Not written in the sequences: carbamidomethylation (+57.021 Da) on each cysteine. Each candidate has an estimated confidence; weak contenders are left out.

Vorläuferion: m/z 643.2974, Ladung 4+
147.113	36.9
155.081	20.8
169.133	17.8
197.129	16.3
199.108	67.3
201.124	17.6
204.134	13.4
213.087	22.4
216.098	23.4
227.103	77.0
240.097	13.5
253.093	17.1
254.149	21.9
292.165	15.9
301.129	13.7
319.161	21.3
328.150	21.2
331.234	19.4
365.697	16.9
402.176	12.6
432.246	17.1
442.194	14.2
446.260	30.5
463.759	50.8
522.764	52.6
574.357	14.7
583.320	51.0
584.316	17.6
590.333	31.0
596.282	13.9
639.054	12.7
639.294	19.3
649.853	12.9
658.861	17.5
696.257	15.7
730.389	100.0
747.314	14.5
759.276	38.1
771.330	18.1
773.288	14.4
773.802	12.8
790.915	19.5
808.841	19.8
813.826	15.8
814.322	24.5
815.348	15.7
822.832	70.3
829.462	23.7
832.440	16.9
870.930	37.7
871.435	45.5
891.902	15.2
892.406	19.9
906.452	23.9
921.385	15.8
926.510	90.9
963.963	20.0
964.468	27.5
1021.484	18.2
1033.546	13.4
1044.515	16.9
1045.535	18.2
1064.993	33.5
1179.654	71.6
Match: PETNSDDACTYHPGVPVFHDALK - near certain, 99%
Mods: only the fixed ones | Molecular formula: C112H164N30O38S | Backbone bonds with an ion: 17 of 22 | Organism: Homo sapiens | Precursor neutral mass: 2569.160 Da
Peak identities:
147.113	36.9 <y_1+>
155.081	20.8 <internal PG>
169.133	17.8 <internal VP-CO>
197.129	16.3 <internal VP>
199.108	67.3 <a_2+>
201.124	17.6 <unassigned>
204.134	13.4 <unassigned>
213.087	22.4 <unassigned>
216.098	23.4 <internal TN>
227.103	77.0 <b_2+>
240.097	13.5 <unassigned>
253.093	17.1 <internal HD>
254.149	21.9 <internal PGV>
292.165	15.9 <y_5++>
301.129	13.7 <internal YH>
319.161	21.3 <unassigned>
328.150	21.2 <b_3+>
331.234	19.4 <y_3+>
365.697	16.9 <y_6++>
402.176	12.6 <internal TYH>
432.246	17.1 <unassigned>
442.194	14.2 <b_4+>
446.260	30.5 <y_4+>
463.759	50.8 <y_8++>
522.764	52.6 <unassigned>
574.357	14.7 <unassigned>
583.320	51.0 <y_5+>
584.316	17.6 <unassigned>
590.333	31.0 <y_11++>
596.282	13.9 <internal PVFHD>
639.054	12.7 <unassigned>
639.294	19.3 <unassigned>
649.853	12.9 <y_12-H2O++>
658.861	17.5 <y_12++>
696.257	15.7 <b_12++>
730.389	100.0 <y_6+>
747.314	14.5 <b_20+++>
759.276	38.1 <b_7+>
771.330	18.1 <unassigned>
773.288	14.4 <unassigned>
773.802	12.8 <unassigned>
790.915	19.5 <y_14++>
808.841	19.8 <unassigned>
813.826	15.8 <b_15-H2O++>
814.322	24.5 <b_15-NH3++>
815.348	15.7 <unassigned>
822.832	70.3 <b_15++>
829.462	23.7 <y_7+>
832.440	16.9 <unassigned>
870.930	37.7 <y_15++>
871.435	45.5 <y_15++ M+1>
891.902	15.2 <unassigned>
892.406	19.9 <unassigned>
906.452	23.9 <y_16++>
921.385	15.8 <unassigned>
926.510	90.9 <y_8+>
963.963	20.0 <y_17++>
964.468	27.5 <y_17++ M+1>
1021.484	18.2 <y_18++>
1033.546	13.4 <unassigned>
1044.515	16.9 <unassigned>
1045.535	18.2 <unassigned>
1064.993	33.5 <y_19++>
1179.654	71.6 <y_11+>

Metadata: Source organism: Homo sapiens. Sample details: strain: NB4; material: cells; medium: RPMI-1640; method: label-free nanoLC-MS/MS, Q Exactive, Top10 HCD. Fragmentation was carried out by HCD.